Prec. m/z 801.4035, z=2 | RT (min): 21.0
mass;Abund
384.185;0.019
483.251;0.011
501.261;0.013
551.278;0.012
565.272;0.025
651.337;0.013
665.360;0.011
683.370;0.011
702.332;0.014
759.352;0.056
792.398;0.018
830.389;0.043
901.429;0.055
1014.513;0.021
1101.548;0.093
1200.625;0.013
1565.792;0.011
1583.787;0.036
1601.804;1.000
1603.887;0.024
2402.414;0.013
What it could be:
- TQATVSLAAGHQFDR - confident
Modifications: none
Elemental formula: C68H108N22O23
Precursor mass error: -2.1 ppm
Intensity explained: 94%
Backbone bonds with an ion: 9 of 14
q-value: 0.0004
Precursor neutral mass: 1600.792 Da
Order taken from the database: T1-A3, Q12-R15
Assignments:
mz,ion
565.272,y4
702.332,y5
759.352,y6
830.389,y7
901.429,y8
1014.513,y9
1101.548,y10
551.278,y10(2+)
1200.625,y11
651.337,y12(2+)
501.261,b5
384.185,b4-H2O
483.251,b5-H2O
683.370,b7-H2O
792.398,p-H2O(2+)
1601.804,p

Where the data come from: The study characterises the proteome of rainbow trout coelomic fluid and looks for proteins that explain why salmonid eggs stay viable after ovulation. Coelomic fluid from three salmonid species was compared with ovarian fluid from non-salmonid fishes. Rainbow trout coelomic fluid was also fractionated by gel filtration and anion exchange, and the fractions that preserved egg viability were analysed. Experimental condition: organism: Oncorhynchus mykiss. Enzyme: trypsin. Which instrument? timsTOF Pro.